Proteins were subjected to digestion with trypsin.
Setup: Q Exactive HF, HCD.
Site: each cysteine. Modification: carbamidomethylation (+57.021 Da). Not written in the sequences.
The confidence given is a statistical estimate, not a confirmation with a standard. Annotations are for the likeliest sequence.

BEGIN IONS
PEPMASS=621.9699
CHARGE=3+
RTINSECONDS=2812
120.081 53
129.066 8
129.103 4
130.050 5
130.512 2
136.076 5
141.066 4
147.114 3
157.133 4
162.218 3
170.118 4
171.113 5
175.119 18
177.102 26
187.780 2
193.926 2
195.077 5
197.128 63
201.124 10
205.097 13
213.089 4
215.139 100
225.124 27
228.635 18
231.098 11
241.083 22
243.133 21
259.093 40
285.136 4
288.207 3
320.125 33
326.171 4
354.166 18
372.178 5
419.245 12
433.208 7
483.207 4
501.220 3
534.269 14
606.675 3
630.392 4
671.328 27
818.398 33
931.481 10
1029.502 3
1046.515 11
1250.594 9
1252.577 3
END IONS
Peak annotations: y1 175.119, y2 288.207, y3 419.245, y4 534.269, y7 931.481, y10 1250.594, b2 243.133, b3 372.178, b4 501.220, b6 671.328, b7 818.398, b9 1046.515, y8-NH3 1029.502, b2-H2O 225.124, b3-H2O 354.166, b4-H2O 483.207, a2 215.139, IG internal 171.113, GF-CO internal 177.102, GF internal 205.097, EE-CO internal 231.098, EE-H2O internal 241.083, EE internal 259.093, FH internal 285.136, GFD internal 320.125, IGFD internal 433.208, imm(F) 120.081
Proposed peptide: ELEEIGFDIFHDMIR
Reliability: 99%
Alternatives: none found
Mods: none | Monoisotopic mass: 1862.8873 Da | Intensity explained: 77% | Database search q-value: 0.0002 | Neutral mass: 1862.888 Da